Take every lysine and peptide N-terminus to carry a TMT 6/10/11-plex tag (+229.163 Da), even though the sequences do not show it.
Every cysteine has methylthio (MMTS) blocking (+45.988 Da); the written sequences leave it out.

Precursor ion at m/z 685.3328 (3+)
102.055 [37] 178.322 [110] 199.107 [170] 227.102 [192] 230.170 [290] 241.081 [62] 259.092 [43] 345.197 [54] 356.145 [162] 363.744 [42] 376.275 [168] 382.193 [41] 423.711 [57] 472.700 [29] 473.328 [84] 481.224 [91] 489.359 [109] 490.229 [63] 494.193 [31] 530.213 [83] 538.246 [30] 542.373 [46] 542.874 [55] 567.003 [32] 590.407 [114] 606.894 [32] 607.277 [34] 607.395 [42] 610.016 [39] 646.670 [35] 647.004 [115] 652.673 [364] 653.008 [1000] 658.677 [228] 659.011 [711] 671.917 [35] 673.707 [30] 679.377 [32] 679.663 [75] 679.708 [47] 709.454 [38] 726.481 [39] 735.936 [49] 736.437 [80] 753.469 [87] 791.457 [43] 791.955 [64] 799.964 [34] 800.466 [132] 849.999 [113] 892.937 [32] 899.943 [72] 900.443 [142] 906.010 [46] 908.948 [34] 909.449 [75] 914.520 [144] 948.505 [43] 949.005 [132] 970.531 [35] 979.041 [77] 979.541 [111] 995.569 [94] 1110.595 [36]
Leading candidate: DCIRT[Phospho]DGGQYTLK
Confidence: 99%
PTMs: phosphorylation on T5
Elemental formula: C78[13C]8H143N20[15N]2O29PS2
Mass error: -0.7 ppm
Intensity explained: 28%
Backbone bonds with an ion: 10 of 12
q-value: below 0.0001
From protein: Titin (Ttn, A2ASS6)
Protein positions: 26559-26571
Precursor neutral mass: 2052.977 Da
Peak identities:
y1 +K	376.275
y2 +L	489.359
y3 +T	590.407
y4 +Y	753.469
y7 +GGQ	995.569
y8 +D	1110.595
b1 +D	345.197
b2 +C	494.193
b3 +I	607.277
b4++ +R	382.193
b5++ +T[Phospho]	472.700
b6++ +D	530.213
y4-NH3	736.437
b5-H3PO4++	423.711
b6-H3PO4++	481.224
b8-H3PO4++	538.246
p-H3PO4+++	652.673
p-NH3+++	679.663
whole tag	230.170

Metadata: Sample from Mus musculus. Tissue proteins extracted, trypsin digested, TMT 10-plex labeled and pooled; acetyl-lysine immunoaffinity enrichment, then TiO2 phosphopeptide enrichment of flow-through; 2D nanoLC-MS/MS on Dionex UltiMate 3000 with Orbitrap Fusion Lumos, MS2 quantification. The sample: strain: C57BL/6J; material: quadriceps muscle; extract: TiO2 phosphopeptide enrichment (acetyl-lysine flow-through); sex: female; mixed groups: young, aged, aged + Corylin, pooled reference. Proteolysis: trypsin. Instrument | Orbitrap Fusion Lumos.